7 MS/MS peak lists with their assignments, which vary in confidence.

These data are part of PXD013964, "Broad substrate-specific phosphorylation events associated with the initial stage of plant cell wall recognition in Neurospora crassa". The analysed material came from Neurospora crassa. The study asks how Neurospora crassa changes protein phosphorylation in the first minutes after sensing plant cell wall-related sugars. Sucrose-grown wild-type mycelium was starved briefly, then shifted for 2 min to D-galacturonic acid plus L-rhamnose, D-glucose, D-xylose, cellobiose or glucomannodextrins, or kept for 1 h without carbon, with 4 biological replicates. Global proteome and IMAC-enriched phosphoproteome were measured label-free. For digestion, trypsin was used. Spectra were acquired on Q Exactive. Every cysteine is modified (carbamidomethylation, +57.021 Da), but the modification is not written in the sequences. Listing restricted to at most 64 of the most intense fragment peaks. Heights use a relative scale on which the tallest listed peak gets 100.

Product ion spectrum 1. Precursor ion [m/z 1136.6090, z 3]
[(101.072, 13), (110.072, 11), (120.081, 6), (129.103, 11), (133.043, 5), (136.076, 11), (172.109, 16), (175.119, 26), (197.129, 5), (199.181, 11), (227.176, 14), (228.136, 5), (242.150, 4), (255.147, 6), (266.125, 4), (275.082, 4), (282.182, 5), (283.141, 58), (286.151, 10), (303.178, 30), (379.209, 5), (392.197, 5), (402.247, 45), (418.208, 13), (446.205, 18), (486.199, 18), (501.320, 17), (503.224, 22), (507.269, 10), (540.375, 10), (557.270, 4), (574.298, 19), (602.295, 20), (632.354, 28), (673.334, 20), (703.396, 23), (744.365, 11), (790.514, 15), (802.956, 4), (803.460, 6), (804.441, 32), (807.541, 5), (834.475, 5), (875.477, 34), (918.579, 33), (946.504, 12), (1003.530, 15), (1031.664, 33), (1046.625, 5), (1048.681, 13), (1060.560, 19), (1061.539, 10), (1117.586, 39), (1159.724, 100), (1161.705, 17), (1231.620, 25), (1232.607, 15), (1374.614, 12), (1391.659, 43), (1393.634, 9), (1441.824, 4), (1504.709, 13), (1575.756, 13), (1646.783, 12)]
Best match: ILVTLLHQLQPGQYGVAAICNGGGAATAMVVQR as its M+1 isotope, 0.98
Modifications: only the fixed ones
Backbone bonds with an ion: 25 of 32
Order not fixed by the main ion series: V3-L5, L6-H7, P11-Q13, G15-V16
Matched peaks: imm(Q) = 101.072; imm(H) = 110.072; imm(C(cam)) = 133.043; imm(Y) = 136.076; y1 = 175.119; a2 = 199.181; b2 = 227.176; internal-VQ = 228.136; internal-QL = 242.150; internal-HQ = 266.125; internal-CN = 275.082; internal-QPG = 283.141; y2-NH3 = 286.151; y2 = 303.178; internal-LHQ = 379.209; y3 = 402.247; internal-PGQY = 446.205; y4 = 501.320; internal-PGQYG = 503.224; internal-HQLQ = 507.269; b5 = 540.375; internal-PGQYGV = 602.295; y5 = 632.354; y6 = 703.396; y15-NH3^2 = 744.365; b7 = 790.514; b14^2 = 802.956; b14^2 13C = 803.460; y7 = 804.441; y8 = 875.477; b8 = 918.579; y9 = 946.504; y10 = 1003.530; b9 = 1031.664; y11 = 1060.560; y12 = 1117.586; b10 = 1159.724; y13 = 1231.620; y14-NH3 = 1374.614; y14 = 1391.659; b13 = 1441.824; y15 = 1504.709; y16 = 1575.756; y17 = 1646.783

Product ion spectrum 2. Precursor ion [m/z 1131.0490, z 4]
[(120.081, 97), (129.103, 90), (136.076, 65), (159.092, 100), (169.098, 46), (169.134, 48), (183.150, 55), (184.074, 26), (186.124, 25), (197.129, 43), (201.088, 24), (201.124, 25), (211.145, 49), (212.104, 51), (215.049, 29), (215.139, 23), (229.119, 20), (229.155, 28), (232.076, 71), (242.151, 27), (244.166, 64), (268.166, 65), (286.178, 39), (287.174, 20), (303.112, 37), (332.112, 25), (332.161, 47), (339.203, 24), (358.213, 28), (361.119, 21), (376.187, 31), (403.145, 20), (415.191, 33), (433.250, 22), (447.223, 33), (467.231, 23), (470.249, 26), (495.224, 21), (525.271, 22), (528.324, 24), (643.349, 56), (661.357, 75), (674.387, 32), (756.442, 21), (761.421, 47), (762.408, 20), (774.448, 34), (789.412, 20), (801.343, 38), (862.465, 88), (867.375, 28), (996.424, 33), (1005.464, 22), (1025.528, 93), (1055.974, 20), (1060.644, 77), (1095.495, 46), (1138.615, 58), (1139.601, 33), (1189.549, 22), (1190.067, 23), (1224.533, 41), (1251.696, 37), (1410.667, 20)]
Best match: DLWWHEEVEKYPAYYTPVAMASEDPLFLLYTSGSTGKPK as its M+2 isotope, 0.90
Modifications: none
Backbone bonds with an ion: 17 of 38
Order not fixed by the main ion series: D1-L2, W4-E6, K10-Y15, P17-A19, M20-P25, L26-F27, G33-K37, P38-K39
Matched peaks: imm(F) = 120.081; y1-H2O = 129.103; imm(Y) = 136.076; imm(W) = 159.092; a2 = 201.124; b2 = 229.119; y2 = 244.166; internal-PVA = 268.166; internal-TGK = 287.174; internal-SED = 332.112; internal-YPA = 332.161; internal-PLF = 358.213; internal-ASED = 403.145; b3 = 415.191; internal-HEEV = 495.224; y7 = 674.387; y14^2 = 756.442; y8 = 761.421; y9 = 862.465; b6 = 867.375; b7 = 996.424; b15^2 = 1005.464; y10 = 1025.528; b16^2 = 1055.974; b8 = 1095.495; y11 = 1138.615; b19^2 = 1189.549; b9 = 1224.533; y12 = 1251.696

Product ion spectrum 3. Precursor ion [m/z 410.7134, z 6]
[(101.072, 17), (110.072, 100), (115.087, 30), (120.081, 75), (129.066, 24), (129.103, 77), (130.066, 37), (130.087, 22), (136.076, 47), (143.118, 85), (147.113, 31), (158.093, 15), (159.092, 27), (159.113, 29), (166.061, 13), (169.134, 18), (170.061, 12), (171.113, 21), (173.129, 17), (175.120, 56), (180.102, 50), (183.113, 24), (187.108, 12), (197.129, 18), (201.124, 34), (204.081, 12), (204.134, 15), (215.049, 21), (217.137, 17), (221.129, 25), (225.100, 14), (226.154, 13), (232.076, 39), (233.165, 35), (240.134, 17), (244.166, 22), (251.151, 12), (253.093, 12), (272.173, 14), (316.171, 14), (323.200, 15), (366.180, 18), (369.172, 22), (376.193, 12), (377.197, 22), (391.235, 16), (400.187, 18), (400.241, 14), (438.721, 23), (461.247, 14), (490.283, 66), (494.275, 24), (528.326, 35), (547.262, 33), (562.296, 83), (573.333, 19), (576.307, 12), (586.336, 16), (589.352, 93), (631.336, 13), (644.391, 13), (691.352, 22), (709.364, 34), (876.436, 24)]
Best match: LM(+15.99)GLDLPHGGHLSHGYQTPQRK as its M+1 isotope, 0.30
Matched peaks: imm(Q) = 101.072; imm(H) = 110.072; y1-H2O = 129.103; y1-NH3 = 130.087; imm(Y) = 136.076; y1 = 147.113; b2-CH4SO = 197.129; y4 = 528.326

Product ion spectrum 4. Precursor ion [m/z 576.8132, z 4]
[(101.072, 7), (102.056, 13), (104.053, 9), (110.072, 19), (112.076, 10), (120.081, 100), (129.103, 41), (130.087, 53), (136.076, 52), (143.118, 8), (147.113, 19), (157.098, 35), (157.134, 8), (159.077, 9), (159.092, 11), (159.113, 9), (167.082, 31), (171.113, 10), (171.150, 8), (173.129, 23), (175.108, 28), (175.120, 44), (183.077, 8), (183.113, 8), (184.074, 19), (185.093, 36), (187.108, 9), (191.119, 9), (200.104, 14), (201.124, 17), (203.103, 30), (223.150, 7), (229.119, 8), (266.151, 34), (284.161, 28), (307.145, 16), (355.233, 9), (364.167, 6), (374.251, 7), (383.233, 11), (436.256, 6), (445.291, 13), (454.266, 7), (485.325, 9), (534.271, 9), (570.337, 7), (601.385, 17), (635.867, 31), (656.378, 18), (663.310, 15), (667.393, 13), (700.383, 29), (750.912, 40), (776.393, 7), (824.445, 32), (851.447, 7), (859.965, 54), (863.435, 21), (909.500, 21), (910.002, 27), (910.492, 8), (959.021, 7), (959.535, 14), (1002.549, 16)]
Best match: TTPSVVAFTEDGERLVGVAAKR as its M+1 isotope, 0.99
Modifications: none
Backbone bonds with an ion: 14 of 21
Order not fixed by the main ion series: D11-E13, R14-V16, G17-V18, A20-K21
Matched peaks: imm(E) = 102.056; imm(F) = 120.081; internal-VG-CO = 129.103; internal-VA-CO = 143.118; internal-VG = 157.098; internal-SV-CO = 159.113; internal-VA = 171.113; a2 = 175.108; y1 = 175.120; b2-H2O = 185.093; internal-SV = 187.108; b2 = 203.103; y4^2 = 223.150; internal-PSV-H2O = 266.151; internal-PSV = 284.161; y3 = 374.251; internal-PSVV = 383.233; y4 = 445.291; internal-PSVVA = 454.266; y9^2 = 485.325; y6 = 601.385; y12^2 = 635.867; y13^2 = 700.383; y14^2 = 750.912; y15^2 = 824.445; y16-NH3^2 = 851.447; y16^2 = 859.965; y17^2 = 909.500; y17^2 13C = 910.002; y18^2 = 959.021; y19^2 = 1002.549

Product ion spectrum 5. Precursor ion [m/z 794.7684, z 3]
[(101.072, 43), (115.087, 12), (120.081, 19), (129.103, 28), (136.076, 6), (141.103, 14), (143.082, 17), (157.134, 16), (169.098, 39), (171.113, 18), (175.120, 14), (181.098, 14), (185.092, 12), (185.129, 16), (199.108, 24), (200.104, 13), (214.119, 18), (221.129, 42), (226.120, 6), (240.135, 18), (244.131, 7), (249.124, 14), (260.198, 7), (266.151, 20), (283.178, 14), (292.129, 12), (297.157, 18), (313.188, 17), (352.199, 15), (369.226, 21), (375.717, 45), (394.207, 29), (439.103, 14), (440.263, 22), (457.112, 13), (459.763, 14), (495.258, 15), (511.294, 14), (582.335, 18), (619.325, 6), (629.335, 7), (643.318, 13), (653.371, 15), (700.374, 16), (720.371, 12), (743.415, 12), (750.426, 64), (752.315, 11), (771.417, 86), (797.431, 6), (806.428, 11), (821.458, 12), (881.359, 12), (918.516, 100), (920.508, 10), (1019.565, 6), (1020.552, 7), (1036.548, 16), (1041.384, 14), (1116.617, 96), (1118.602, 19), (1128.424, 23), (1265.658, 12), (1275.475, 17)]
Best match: KPAGFGAAAPPAQTPTPAPAAAAPPR as its M+1 isotope, 0.98
Modifications: none
Backbone bonds with an ion: 15 of 25
Order not fixed by the main ion series: K1-A7, P10-A12, Q13-T14
Matched peaks: imm(Q) = 101.072; internal-AA-CO = 115.087; imm(F) = 120.081; internal-AA = 143.082; b4-NH3^2 = 169.098; internal-TP-CO = 171.113; y1 = 175.120; internal-TP-H2O = 181.098; internal-TP = 199.108; internal-AQ = 200.104; internal-AAA = 214.119; internal-PAG = 226.120; internal-AAP = 240.135; internal-APP = 266.151; internal-PAQ = 297.157; y3-NH3 = 352.199; y3 = 369.226; y8^2 = 375.717; internal-PPAQ = 394.207; y4 = 440.263; y10^2 = 459.763; internal-PPAQT = 495.258; y5 = 511.294; y6 = 582.335; b7 = 629.335; y7 = 653.371; b8 = 700.374; a9 = 743.415; y8 = 750.426; b9 = 771.417; y17-NH3^2 = 797.431; y9 = 821.458; y10 = 918.516; y11 = 1019.565; b12 = 1036.548; y12 = 1116.617; b14 = 1265.658

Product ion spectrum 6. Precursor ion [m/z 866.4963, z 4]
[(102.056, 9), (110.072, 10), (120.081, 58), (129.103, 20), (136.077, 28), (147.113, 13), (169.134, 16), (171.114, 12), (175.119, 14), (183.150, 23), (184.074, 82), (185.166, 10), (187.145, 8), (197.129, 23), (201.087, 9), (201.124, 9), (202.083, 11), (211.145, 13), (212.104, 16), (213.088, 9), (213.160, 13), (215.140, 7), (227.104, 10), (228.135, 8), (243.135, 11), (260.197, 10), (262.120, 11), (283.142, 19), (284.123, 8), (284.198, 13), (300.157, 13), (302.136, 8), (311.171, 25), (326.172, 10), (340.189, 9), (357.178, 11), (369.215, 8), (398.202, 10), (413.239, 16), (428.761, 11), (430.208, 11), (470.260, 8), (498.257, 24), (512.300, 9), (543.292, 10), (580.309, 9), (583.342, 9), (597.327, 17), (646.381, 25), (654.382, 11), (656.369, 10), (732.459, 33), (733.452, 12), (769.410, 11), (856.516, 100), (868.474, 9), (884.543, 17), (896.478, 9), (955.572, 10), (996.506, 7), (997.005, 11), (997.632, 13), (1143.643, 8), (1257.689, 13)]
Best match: GLIEVAADVAPNAFILVISNPVNSTVPISAEVLK as its M+2 isotope, 0.75; GLIEVAADVAPNAFILVISN(+0.98)PVNSTVPISAEVLK as its M+1 isotope, 0.05; GLIEVAADVAPN(+0.98)AFILVISNPVNSTVPISAEVLK as its M+1 isotope, 0.05
Matched peaks (best match): imm(E) = 102.056; imm(F) = 120.081; y1-H2O = 129.103; y1 = 147.113; b2 = 171.114; y2 = 260.197; internal-APN = 283.142; b3 = 284.198; internal-EVA = 300.157; internal-NPV = 311.171; internal-VAAD = 357.178; internal-PISA = 369.215; internal-SNPV = 398.202; b4 = 413.239; y8^2 = 428.761; internal-PNAF = 430.208; internal-PISAE = 498.257; b5 = 512.300; internal-PNAFI = 543.292; b6 = 583.342; internal-PISAEV = 597.327; y6 = 646.381; b7 = 654.382; b8 = 769.410; y8 = 856.516; b9 = 868.474; y9 = 955.572; y11 = 1143.643; y12 = 1257.689

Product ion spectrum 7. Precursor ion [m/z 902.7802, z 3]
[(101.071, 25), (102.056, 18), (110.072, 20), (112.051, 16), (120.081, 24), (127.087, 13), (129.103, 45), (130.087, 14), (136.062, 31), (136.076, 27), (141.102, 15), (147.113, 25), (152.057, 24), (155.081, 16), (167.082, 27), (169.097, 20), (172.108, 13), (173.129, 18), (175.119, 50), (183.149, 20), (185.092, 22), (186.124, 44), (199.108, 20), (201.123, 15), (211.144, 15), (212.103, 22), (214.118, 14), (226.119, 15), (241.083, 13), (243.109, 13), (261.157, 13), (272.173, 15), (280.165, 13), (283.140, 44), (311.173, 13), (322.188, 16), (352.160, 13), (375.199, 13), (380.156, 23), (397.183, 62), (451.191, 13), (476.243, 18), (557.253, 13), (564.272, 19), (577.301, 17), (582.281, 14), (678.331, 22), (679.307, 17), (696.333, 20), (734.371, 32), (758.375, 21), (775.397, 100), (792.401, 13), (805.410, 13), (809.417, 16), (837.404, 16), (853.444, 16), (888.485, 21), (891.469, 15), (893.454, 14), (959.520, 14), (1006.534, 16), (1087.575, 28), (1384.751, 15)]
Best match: NSSQTT(+79.97)LIPGQNPSLGAALPTTTNNK as its M+1 isotope, 0.25; NS(+79.97)SQTTLIPGQNPSLGAALPTTTNNK as its M+1 isotope, 0.20; NSSQT(+79.97)TLIPGQNPSLGAALPTTTNNK as its M+1 isotope, 0.20; NSS(+79.97)QTTLIPGQNPSLGAALPTTTNNK as its M+1 isotope, 0.20
Matched peaks (best match): imm(Q) = 101.071; y1-H2O = 129.103; y1-NH3 = 130.087; y1 = 147.113; y2 = 261.157; internal-PGQ = 283.140; y3 = 375.199; internal-PGQN = 397.183; y4 = 476.243; y5 = 577.301; y7-NH3 = 758.375; y7 = 775.397; y16-NH3^2 = 805.410; y8 = 888.485; y9 = 959.520; y11 = 1087.575; y14 = 1384.751